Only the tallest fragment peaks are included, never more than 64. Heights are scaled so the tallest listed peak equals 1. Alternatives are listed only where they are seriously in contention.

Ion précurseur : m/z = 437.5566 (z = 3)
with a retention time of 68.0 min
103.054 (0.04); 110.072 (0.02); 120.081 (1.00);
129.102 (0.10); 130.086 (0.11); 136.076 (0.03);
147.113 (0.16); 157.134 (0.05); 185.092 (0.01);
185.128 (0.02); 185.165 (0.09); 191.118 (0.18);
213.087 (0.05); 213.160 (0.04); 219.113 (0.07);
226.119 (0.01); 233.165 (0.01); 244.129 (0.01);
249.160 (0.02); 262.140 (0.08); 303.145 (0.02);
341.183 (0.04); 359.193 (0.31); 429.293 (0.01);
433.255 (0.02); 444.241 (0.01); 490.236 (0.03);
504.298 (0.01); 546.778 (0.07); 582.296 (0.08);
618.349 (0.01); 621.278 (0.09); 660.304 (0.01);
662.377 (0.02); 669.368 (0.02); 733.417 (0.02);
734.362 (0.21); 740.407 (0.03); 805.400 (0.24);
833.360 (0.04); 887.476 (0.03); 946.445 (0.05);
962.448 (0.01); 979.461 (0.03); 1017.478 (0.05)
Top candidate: FAIYRWDPDK, 99%
Modified residues: none; Formula: C63H87N15O16; Calculated mass: 1309.6455 Da; Intensity explained: 72%; Cleavages seen: 7 of 9; Taxon: Mus musculus
Assigned peaks: imm. F 120.08, y1-H2O 129.10, y1-NH3 130.09, imm. Y 136.08, y1 147.11, int(AI-CO) 157.13, int(DP-CO) 185.09, int(AI) 185.13, a2 191.12, int(DP) 213.09, b2 219.11, y2-H2O 244.13, y2 262.14, y3-H2O 341.18, y3 359.19, int(IYR) 433.26, y7(2+) 490.24, y8(2+) 546.78, y9(2+) 582.30, int(YRWD) 621.28, y5 660.30, y7 979.46

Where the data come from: Sample source (organism): Mus musculus. The proteins had been digested by trypsin. Which instrument and fragmentation? Q Exactive HF and HCD.